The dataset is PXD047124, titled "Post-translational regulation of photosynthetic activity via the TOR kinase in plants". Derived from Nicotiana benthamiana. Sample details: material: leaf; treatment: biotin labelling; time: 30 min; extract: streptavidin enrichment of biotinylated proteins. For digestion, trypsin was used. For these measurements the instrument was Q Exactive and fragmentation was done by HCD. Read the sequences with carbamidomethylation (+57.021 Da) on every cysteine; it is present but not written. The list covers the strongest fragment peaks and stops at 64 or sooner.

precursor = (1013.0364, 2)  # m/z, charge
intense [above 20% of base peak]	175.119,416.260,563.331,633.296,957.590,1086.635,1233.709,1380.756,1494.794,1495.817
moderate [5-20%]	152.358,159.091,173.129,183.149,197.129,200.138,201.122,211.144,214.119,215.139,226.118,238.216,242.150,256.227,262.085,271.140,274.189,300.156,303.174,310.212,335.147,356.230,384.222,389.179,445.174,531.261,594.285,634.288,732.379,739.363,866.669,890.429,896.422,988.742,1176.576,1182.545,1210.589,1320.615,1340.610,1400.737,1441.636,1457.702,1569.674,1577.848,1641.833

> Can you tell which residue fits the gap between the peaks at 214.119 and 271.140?
For a gap of 57.021, the match is glycine (G), with residue mass 57.021.

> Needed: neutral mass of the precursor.
From (m/z − 1.00728) × 2 we get 2024.058 Da.

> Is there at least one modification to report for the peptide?
Yes. Modification list: oxidation on M6.

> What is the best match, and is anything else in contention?
- AAAGLM(+15.99)NFFEPALLFIQR - firm, 99%

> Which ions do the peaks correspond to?
175.119 → y1
214.119 → b3
242.150 → internal-IQ
262.085 → internal-M(+15.99)N
271.140 → b4
303.174 → y2
356.230 → a5
384.222 → b5
416.260 → y3
531.261 → b6
563.331 → y4
957.590 → y8
1086.635 → y9
1233.709 → y10
1380.756 → y11
1494.794 → y12
1577.848 → y13-64
1641.833 → y13

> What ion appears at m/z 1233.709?
m/z: 1233.709 | Ion: y10 | Description: the last 10 residues (FEPALLFIQR), charge 1+

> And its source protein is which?
Plastidal glycolate/glycerate translocator 1, chloroplastic (LOC104243228, A0A1U7XXI7, Nicotiana sylvestris), residues 173 to 190; the same sequence is also encoded elsewhere (other genes: 2).

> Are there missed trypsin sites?
Missed sites: 0.